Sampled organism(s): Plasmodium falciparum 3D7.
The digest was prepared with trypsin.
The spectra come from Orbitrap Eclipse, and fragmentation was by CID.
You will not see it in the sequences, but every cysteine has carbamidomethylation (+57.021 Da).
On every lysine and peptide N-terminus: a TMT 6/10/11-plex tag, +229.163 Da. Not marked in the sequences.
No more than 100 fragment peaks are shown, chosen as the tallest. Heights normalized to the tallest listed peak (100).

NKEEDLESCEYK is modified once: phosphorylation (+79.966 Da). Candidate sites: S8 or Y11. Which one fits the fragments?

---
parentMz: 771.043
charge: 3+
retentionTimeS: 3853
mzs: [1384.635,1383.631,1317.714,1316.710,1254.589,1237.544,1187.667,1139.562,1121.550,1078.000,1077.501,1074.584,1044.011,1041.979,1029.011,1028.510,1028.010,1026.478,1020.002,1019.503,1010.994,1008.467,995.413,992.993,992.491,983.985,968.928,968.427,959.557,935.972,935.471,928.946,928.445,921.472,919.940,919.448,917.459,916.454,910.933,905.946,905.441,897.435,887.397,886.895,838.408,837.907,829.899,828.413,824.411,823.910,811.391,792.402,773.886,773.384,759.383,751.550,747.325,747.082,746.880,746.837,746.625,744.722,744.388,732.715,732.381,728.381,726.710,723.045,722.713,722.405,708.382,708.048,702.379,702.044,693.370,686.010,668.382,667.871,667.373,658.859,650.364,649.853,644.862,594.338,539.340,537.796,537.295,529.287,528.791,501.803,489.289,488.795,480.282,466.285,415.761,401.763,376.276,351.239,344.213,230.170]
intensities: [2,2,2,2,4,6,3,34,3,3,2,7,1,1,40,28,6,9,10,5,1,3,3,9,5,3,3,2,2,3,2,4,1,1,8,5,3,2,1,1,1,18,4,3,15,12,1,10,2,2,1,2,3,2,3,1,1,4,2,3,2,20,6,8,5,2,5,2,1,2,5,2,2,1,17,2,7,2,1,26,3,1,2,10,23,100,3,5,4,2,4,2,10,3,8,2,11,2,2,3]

Judged by y2 at 539.340, y3 at 668.382 and y4 at 828.413, the fit is to S8 and not to Y11. The modification sits at S8, so the peptide is NKEEDLES[+79.9663]CEYK.

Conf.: 99%
Peaks accounted for:
537.796	b5++
1139.562	y7-H3PO4
658.859	b7++
539.340	y2
897.435	y5-H3PO4
693.370	b8-H3PO4++
838.408	b10-H3PO4++ isotope
837.907	b10-H3PO4++
376.276	y1
480.282	b4++
828.413	y4
594.338	b6++
1026.478	y6-H3PO4
415.761	b3++
1074.584	b5
668.382	y3
1237.544	y7
529.287	b5-NH3++
1254.589	y8-H3PO4
528.791	b5-H2O++
887.397	b10++ isotope
773.886	b9-H3PO4++ isotope
935.972	y11-H3PO4++ isotope
886.895	b10++
995.413	y5
230.170	cleaved tag
968.928	b11++ isotope
1187.667	b6
773.384	b9-H3PO4++
351.239	b2++
1384.635	y9-H3PO4 isotope
959.557	b4
935.471	y11-H3PO4++
1383.631	y9-H3PO4
968.427	b11++
344.213	b1
1317.714	b7 isotope
1316.710	b7
811.391	y4-NH3
649.853	b7-H2O++